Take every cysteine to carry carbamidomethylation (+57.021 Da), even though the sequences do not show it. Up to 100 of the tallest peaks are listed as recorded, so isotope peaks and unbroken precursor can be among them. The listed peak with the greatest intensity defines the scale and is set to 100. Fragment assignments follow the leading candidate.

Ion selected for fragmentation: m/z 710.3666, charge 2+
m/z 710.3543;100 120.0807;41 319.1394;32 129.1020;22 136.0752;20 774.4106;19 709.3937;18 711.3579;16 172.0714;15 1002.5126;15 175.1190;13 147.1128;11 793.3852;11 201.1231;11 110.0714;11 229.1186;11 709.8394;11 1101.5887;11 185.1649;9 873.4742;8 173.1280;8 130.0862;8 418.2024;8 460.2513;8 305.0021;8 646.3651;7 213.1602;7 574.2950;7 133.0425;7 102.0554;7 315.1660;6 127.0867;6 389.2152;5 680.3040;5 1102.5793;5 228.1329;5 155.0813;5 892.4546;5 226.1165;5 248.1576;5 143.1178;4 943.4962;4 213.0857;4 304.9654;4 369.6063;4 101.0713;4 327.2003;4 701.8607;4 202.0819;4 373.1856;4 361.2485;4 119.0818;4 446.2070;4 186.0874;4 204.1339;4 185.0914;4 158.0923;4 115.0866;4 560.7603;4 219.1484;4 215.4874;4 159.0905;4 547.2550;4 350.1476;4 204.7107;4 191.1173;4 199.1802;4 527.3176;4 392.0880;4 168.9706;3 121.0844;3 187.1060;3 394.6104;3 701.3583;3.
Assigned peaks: imm Q 101.07, imm E 102.06, imm F 120.08, imm F isotope 121.08, y1-18 129.10, y1-17 130.09, y1 147.11, NA-28 internal 158.09, b2 172.07, SL-28 internal 173.13, NA internal 186.09, y2-17 187.11, SL internal 201.12, y2 204.13, LN internal 228.13, VE internal 229.12, y3-17 315.17, b3 319.14, y4 389.22, y5 460.25, b5 547.26, y6 574.30, precursor-18^2+ 701.36, precursor-18^2+ isotope 701.86, y8 774.41, y9 873.47, y10 1002.51, y11 1101.59
Sequence: NGFVEVSLNAGQGK
Posterior probability: 99%
Mods: none; Molecular formula: C61H98N18O21; Share of listed intensity explained: 43%; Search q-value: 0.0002; Order not fixed by the main ion series: N1-G2, S7-L8, G11-Q12

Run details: Proteins were proteolysed with trypsin. The instrument in this experiment was Q Exactive HF-X; ions were fragmented by HCD.